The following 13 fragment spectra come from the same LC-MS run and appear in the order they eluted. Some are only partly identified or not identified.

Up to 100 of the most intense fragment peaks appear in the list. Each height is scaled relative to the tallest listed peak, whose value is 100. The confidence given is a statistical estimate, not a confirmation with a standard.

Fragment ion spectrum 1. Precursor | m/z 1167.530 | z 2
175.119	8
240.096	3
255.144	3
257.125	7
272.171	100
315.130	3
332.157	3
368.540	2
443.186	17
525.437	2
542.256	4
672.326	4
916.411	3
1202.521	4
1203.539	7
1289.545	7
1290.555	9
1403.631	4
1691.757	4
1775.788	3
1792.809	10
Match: DAQQVTSNSLSGTQEDGLDDPR selected as M+1
Match confidence: 0.90
Mods: none | Elemental formula: C92H149N29O42 | Explained intensity: 82% | Bond coverage: 9 of 21 | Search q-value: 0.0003 | Order not shown by the fragments: D1-Q3, T6-L10, G12-Q14, E15-D16, G17-D20
Assigned peaks:
* 175.119 = y1
* 255.144 = y2-NH3
* 257.125 = int(QQ)
* 272.171 = y2
* 315.130 = b3
* 443.186 = b4
* 542.256 = b5
* 672.326 = y6
* 916.411 = y8
* 1202.521 = y11
* 1289.545 = y12
* 1290.555 = y12+i

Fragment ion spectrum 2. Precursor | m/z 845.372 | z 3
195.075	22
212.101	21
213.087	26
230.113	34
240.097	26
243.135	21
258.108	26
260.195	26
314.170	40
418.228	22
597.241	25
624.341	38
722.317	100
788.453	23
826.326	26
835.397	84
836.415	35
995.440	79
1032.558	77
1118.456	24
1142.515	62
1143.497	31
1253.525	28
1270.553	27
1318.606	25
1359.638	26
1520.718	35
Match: QELEDNDKYQQFC(cam)LSEETEK selected as M+1
Match confidence: 0.90
Mods: carbamidomethylation on C13 | Elemental formula: C106H161N27O43S | Explained intensity: 56% | Bond coverage: 6 of 19 | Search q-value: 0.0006 | Order not shown by the fragments: Q1-E2, L3-Q10, S15-K20
Assigned peaks:
* 230.113 = a2
* 240.097 = b2-H2O
* 243.135 = int(EL)
* 258.108 = b2
* 597.241 = b5-H2O
* 722.317 = y6
* 826.326 = b7-H2O
* 835.397 = y7
* 995.440 = y8
* 1118.456 = b9-NH3
* 1142.515 = y9
* 1253.525 = y10-NH3
* 1270.553 = y10

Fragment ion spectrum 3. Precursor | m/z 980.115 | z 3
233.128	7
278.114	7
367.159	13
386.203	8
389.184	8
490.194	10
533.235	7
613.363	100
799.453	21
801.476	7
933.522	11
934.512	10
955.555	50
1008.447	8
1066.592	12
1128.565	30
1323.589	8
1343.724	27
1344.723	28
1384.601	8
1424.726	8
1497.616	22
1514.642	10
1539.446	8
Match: QQAHKEESS(ph)PDYNPYQGVSVPLQQK selected as M+1
Match confidence: 0.40
Competing matches: QQAHKEES(ph)SPDYNPYQGVSVPLQQK selected as M+1 - 0.10; QQAHKEESSPDY(ph)NPYQGVSVPLQQK selected as M+1 - 0.05
Assigned peaks for the first candidate:
* 278.114 = int(YN)
* 386.203 = y3-NH3
* 389.184 = int(PYQ)
* 490.194 = int(PDYN)
* 613.363 = y5
* 799.453 = y7
* 955.555 = y9
* 1066.592 = y10-NH3
* 1323.589 = b23-NH3^2
* 1343.724 = y12
* 1344.723 = y12+i

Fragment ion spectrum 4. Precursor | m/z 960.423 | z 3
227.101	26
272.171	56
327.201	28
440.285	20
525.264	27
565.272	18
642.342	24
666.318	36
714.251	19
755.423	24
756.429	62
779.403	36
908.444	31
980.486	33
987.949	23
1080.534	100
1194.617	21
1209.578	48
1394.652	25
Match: AEEEGSEATPEAGPEGQETAEITDFQR selected as M+1
Match confidence: 0.90
Mods: none | Elemental formula: C118H180N32O52 | Explained intensity: 55% | Bond coverage: 8 of 26 | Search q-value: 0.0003 | Order not shown by the fragments: A1-T9, P10-E15, G16-Q17, T19-A20, D24-R27
Assigned peaks:
* 227.101 = int(PE)
* 565.272 = y4
* 666.318 = y5
* 714.251 = b7-H2O
* 779.403 = y6
* 908.444 = y7
* 987.949 = y18^2
* 1080.534 = y9
* 1209.578 = y10
* 1394.652 = y12

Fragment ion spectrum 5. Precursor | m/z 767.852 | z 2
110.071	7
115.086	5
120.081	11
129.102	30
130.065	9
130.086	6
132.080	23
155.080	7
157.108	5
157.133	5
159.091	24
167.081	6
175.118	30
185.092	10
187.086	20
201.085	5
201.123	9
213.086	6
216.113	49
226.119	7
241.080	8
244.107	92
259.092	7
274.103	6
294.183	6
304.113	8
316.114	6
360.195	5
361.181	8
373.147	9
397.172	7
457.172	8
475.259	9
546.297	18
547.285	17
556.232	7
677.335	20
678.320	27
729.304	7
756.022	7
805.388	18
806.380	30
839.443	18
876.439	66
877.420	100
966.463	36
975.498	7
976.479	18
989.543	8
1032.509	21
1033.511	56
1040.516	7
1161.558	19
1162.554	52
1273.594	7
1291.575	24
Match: GWEEGVAQMSVGQ(deam)R
Match confidence: 0.50
Competing matches: GWEEGVAQ(deam)MSVGQR - 0.45
Assigned peaks for the first candidate:
* 157.108 = y1-H2O
* 159.091 = W immonium
* 175.118 = y1
* 216.113 = a2
* 241.080 = int(EE-H2O)
* 244.107 = b2
* 259.092 = int(EE)
* 316.114 = int(EEG)
* 361.181 = y3
* 373.147 = b3
* 547.285 = y5
* 678.320 = y6
* 806.380 = y7
* 877.420 = y8
* 976.479 = y9
* 1033.511 = y10
* 1162.554 = y11
* 1273.594 = y12-H2O
* 1291.575 = y12

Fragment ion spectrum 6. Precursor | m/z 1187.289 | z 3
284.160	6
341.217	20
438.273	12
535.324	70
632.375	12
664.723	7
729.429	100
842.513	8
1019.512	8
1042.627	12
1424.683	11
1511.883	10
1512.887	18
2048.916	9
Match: AVASGQTQTGAVTHDPPQDSVPVSSVSLIPPPPPPK selected as M+1
Match confidence: 0.90
Mods: none | Elemental formula: C157H252N42O52 | Explained intensity: 92% | Bond coverage: 9 of 35 | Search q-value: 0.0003 | Order not shown by the fragments: A1-D15, P16-V21, P22-V26, S27-L28, P34-K36
Assigned peaks:
* 284.160 = int(SVP)
* 341.217 = y3
* 438.273 = y4
* 535.324 = y5
* 632.375 = y6
* 729.429 = y7
* 842.513 = y8
* 1042.627 = y10
* 1424.683 = b15
* 1511.883 = y15
* 1512.887 = y15+i

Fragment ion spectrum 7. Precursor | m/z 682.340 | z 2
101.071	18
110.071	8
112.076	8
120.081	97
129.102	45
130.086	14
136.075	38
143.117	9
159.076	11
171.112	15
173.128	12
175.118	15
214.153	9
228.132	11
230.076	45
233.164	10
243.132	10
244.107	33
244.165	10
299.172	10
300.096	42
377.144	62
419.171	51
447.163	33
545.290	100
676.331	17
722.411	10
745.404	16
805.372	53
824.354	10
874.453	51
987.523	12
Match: NDFIESLPN(deam)SVK
Match confidence: 0.85
Mods: deamidation on N9 | Elemental formula: C60H94N14O22 | Explained intensity: 51% | Bond coverage: 5 of 11 | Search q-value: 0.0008 | Order not shown by the fragments: N1-D2, S6-L7, P8-K12
Assigned peaks:
* 120.081 = F immonium
* 129.102 = y1-H2O
* 130.086 = y1-NH3
* 230.076 = b2
* 243.132 = int(IE)
* 377.144 = b3
* 545.290 = y5
* 745.404 = y7
* 874.453 = y8
* 987.523 = y9

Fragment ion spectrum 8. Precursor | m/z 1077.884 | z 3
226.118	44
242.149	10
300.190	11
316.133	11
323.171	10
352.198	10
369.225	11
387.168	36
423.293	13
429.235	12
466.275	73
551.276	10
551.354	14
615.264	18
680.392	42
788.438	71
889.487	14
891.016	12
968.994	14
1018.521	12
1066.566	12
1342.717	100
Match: LQEPLVPM(ox)AAPMPQSGPQPNLETPPQPPPR selected as M+1
Match confidence: 0.55
Competing matches: LQEPLVPMAAPM(ox)PQSGPQPNLETPPQPPPR selected as M+1 - 0.15; LQEPLVP(ox)MAAPMPQSGPQPNLETPPQPPPR selected as M+1 - 0.10
Assigned peaks for the first candidate:
* 226.118 = int(PQ)
* 242.149 = b2
* 316.133 = int(PM(ox)A)
* 323.171 = int(PQP)
* 352.198 = y3-NH3
* 369.225 = y3
* 387.168 = int(PM(ox)AA)
* 466.275 = y4
* 615.264 = int(PM(ox)AAPM)
* 680.392 = b6
* 788.438 = y7
* 889.487 = y8
* 968.994 = y18^2
* 1018.521 = y9
* 1066.566 = b10
* 1342.717 = y12

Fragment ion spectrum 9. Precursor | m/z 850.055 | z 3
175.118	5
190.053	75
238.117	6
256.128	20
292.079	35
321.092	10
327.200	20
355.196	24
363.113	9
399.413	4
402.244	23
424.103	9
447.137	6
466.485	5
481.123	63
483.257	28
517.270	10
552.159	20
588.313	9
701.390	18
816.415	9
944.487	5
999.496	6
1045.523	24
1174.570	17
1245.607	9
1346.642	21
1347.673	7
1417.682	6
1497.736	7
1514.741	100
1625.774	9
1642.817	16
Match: MMC(cam)GAPSAVQ(deam)PATAETQDIADQVR
Match confidence: 0.55
Competing matches: MMC(cam)GAPSAVQPATAETQDIADQVR selected as M+1 - 0.30
Assigned peaks for the first candidate:
* 175.118 = y1
* 238.117 = int(APS-H2O)
* 256.128 = int(APS)
* 292.079 = int(MC(cam))
* 355.196 = int(PSAV)
* 402.244 = y3
* 517.270 = y4
* 588.313 = y5
* 701.390 = y6
* 816.415 = y7
* 944.487 = y8
* 999.496 = y19^2
* 1045.523 = y9
* 1174.570 = y10
* 1245.607 = y11
* 1346.642 = y12
* 1417.682 = y13
* 1497.736 = y14-NH3
* 1514.741 = y14
* 1625.774 = y15-H2O

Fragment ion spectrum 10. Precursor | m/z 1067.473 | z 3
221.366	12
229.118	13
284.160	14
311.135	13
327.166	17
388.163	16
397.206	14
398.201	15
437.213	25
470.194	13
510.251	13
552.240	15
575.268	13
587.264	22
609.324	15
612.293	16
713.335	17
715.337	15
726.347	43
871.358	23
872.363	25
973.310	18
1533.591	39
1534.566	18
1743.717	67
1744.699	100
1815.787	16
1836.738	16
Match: QQMQLTPGSSPTQAPIGEDMTESTMDFDR selected as M+2
Match confidence: 0.60
Assigned peaks:
* 327.166 = int(PTQ)
* 388.163 = b3
* 397.206 = int(PIGE)
* 398.201 = int(PTQA)
* 437.213 = y3
* 552.240 = y4
* 871.358 = y7
* 872.363 = y15^2
* 1533.591 = y13
* 1743.717 = y15

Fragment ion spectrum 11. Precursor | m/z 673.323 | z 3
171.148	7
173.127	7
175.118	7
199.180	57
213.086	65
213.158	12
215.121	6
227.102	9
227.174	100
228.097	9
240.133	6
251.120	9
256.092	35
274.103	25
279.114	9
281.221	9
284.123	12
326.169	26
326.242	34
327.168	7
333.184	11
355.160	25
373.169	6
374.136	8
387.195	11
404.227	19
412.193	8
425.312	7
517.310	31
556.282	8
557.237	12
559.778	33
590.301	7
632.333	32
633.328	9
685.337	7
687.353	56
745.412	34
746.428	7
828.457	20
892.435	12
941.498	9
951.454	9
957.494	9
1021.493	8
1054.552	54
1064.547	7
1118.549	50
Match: N(deam)GTVMAPDLPEM(ox)LDLAGTR
Match confidence: 0.90
Mods: deamidation on N1 and oxidation on M12 | Elemental formula: C84H140N22O31S2 | Explained intensity: 49% | Bond coverage: 10 of 18 | Order not shown by the fragments: N1-T3, M5-L9, E11-M12, G17-T18
Assigned peaks:
* 175.118 = y1
* 256.092 = b3-H2O
* 274.103 = b3
* 284.123 = int(APD)
* 326.169 = int(PDL)
* 333.184 = y3
* 355.160 = b4-H2O
* 373.169 = b4
* 374.136 = int(PEM(ox))
* 387.195 = y4-NH3
* 404.227 = y4
* 517.310 = y5
* 557.237 = b6-H2O
* 559.778 = y10^2
* 632.333 = y6
* 745.412 = y7
* 828.457 = y8-CH4SO
* 957.494 = y9-CH4SO
* 1021.493 = y9
* 1054.552 = y10-CH4SO
* 1118.549 = y10

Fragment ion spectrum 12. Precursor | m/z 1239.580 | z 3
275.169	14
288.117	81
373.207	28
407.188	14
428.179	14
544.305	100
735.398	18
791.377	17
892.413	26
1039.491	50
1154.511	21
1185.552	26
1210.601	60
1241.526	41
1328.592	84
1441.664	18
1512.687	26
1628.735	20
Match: TEGITGPPPDSLKPMGPDDAIDALSSDFTCGSPTAAGK
Match confidence: 0.90
Mods: none | Elemental formula: C158H250N40O59S2 | Explained intensity: 75% | Bond coverage: 11 of 37 | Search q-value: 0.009 | Order not shown by the fragments: T1-G3, I4-D22, C30-S32, P33-A35, A36-K38
Assigned peaks:
* 275.169 = y3
* 288.117 = b3
* 407.188 = int(PPPD)
* 544.305 = y6
* 791.377 = y9
* 892.413 = y10
* 1039.491 = y11
* 1154.511 = y12
* 1241.526 = y13
* 1328.592 = y14
* 1441.664 = y15
* 1512.687 = y16

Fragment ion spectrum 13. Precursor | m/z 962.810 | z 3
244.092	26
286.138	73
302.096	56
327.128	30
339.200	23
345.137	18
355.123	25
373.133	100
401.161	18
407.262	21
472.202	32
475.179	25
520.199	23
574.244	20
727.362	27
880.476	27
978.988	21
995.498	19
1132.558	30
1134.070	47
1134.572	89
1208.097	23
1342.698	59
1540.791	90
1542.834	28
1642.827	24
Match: AN(deam)GEVFPTLGQETPTPIHDLSASDFLK selected as M+1
Match confidence: 0.90
Mods: deamidation on N2 | Elemental formula: C129H197N31O44 | Explained intensity: 73% | Bond coverage: 10 of 26 | Order not shown by the fragments: A1-G3, P7-T13, P14-T15, P16-I17, L20-D24, F25-K27
Assigned peaks:
* 244.092 = b3
* 286.138 = int(GEV)
* 302.096 = int(N(deam)GE)
* 345.137 = a4
* 355.123 = b4-H2O
* 373.133 = b4
* 407.262 = y3
* 472.202 = b5
* 880.476 = y8
* 995.498 = y9
* 1132.558 = y10
* 1134.070 = y21^2
* 1134.572 = y21^2+i
* 1342.698 = y12
* 1540.791 = y14

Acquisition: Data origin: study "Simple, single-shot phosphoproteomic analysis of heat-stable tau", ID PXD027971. The study covers Macaca mulatta and Rattus norvegicus. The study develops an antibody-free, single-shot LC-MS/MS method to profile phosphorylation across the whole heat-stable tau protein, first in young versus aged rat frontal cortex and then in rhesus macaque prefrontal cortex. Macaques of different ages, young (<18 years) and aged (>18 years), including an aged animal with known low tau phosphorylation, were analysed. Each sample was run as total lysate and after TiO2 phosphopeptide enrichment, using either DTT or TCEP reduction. Sample conditions: material: dorsolateral prefrontal cortex; time: 19.5 years of age; age group: aged, low tau phosphorylation; extract: heat-stable fraction, total lysate (unenriched). The protease used was trypsin. The instrument was Q Exactive.